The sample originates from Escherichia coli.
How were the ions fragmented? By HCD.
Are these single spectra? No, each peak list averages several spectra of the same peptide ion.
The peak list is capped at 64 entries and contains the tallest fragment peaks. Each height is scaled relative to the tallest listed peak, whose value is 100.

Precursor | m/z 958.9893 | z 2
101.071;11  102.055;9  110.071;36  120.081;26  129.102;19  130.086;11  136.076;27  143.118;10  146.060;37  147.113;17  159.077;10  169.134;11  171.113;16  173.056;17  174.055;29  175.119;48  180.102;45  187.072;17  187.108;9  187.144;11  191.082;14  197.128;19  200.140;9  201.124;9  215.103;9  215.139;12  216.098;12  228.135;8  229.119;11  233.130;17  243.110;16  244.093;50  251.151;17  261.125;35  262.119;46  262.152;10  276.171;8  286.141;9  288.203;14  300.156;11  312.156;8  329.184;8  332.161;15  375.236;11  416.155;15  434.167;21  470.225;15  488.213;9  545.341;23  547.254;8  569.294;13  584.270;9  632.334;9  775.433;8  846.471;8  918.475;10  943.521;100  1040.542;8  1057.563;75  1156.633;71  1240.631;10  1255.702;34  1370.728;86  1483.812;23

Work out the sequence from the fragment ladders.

Neutral mass 1915.964 Da (precursor m/z 958.9893, 2+).

The y ladder begins at 19.018 (water plus a proton) and is read from the C-terminus:
y1 175.119: +156.101 = R
y2 262.152: +87.033 = S
y3 375.236: +113.084 = L/I
y5 545.341: +170.105 = tentatively A + V, or G + L/I, order unknown
y7 775.433: +230.092 = tentatively E + T, or M + V, order unknown
y8 846.471: +71.038 = A
y9 943.521: +97.050 = P
y10 1057.563: +114.042 = N
y11 1156.633: +99.070 = V
y12 1255.702: +99.069 = V
y13 1370.728: +115.026 = D
y14 1483.812: +113.084 = L/I
From the last y ion up to MH+: 433.16 = an unresolved gap

The b series goes from the N-terminus, and its starting value is a proton (1.007):
b2 173.056: +172.049 = tentatively D + G, order unknown
b3 244.093: +71.037 = A
b4 434.167: +190.074 = W(+3.99)
b5 547.254: +113.087 = L/I

Result: <gap 172.049>AW(kyn)LDVVNPA<gap 230.092><gap 170.105>LSR, incomplete where a mass is shown. L is written for L/I.

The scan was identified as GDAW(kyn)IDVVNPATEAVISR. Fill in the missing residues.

GD accounts for the 172.049 gap (calc. 172.048).
TE accounts for the 230.092 gap (calc. 230.090).
AV accounts for the 170.105 gap (calc. 170.106).
Peptide mass: 1915.964 Da (calculated).

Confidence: very high
Explained peaks:
102.055 immonium E
143.118 int(AV-CO)
159.077 int(DA-CO)
171.113 int(AV)
173.056 b2
175.119 y1
187.072 int(DA)
187.108 int(DV-CO)
201.124 int(IS)
215.103 int(DV)
216.098 a3
229.119 int(ID)
244.093 b3
262.119 int(AW(kyn))
262.152 y2
300.156 int(EAV)
375.236 y3
416.155 b4-H2O
434.167 b4
470.225 int(PATEA)
545.341 y5
547.254 b5
569.294 int(PATEAV)
775.433 y7
846.471 y8
943.521 y9
1040.542 y10-NH3
1057.563 y10
1156.633 y11
1255.702 y12
1370.728 y13
1483.812 y14